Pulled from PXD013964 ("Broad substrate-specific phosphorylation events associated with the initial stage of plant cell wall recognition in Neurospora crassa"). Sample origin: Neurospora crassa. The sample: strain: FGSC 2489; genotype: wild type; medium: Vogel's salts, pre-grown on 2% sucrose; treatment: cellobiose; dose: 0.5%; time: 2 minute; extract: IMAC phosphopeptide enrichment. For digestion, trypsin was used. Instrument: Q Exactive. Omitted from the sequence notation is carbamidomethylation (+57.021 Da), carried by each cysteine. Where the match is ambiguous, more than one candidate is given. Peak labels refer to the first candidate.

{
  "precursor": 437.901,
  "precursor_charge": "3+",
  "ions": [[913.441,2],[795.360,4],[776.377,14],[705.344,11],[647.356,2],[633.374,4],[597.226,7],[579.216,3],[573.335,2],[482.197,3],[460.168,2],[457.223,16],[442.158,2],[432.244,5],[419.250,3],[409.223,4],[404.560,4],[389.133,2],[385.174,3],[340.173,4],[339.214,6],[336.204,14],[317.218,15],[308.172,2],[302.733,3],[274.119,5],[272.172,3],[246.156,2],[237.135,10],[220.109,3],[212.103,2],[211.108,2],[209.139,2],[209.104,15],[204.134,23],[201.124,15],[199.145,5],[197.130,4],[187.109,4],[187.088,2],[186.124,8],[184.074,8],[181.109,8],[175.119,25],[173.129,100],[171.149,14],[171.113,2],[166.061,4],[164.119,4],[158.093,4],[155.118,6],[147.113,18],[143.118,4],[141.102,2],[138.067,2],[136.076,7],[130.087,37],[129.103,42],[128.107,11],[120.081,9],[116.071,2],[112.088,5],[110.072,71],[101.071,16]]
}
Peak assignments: 147.113 = y1 | 204.134 = y2 | 317.218 = y3 | 432.244 = y4 | 705.344 = y7 | 776.377 = y8 | 913.441 = y9 | 457.223 = y9++ | 201.124 = b2 | 129.103 = y1-H2O | 130.087 = y1-NH3 | 186.124 = y2-H2O | 187.109 = y2-NH3 | 173.129 = a2 | 143.118 = LG-CO internal | 171.113 = LG internal | 171.149 = VV-CO internal | 181.109 = HA-CO internal | 199.145 = VV internal | 209.104 = HA internal | 209.139 = VH-CO internal | 237.135 = VH internal | 308.172 = VHA internal | 336.204 = VVH internal | 389.133 = GTDD internal | 110.072 = imm. H
Candidate: TVVVHAGTDDLGK
Posterior probability: 99%
Not ruled out: none found
Modifications: none
Calculated mass: 1310.6830 Da
Cleavages seen: 8 of 12
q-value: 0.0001
Protein: Superoxide dismutase [Cu-Zn] (sod-1, P07509)
Location: 117-129
Measured neutral mass: 1310.681 Da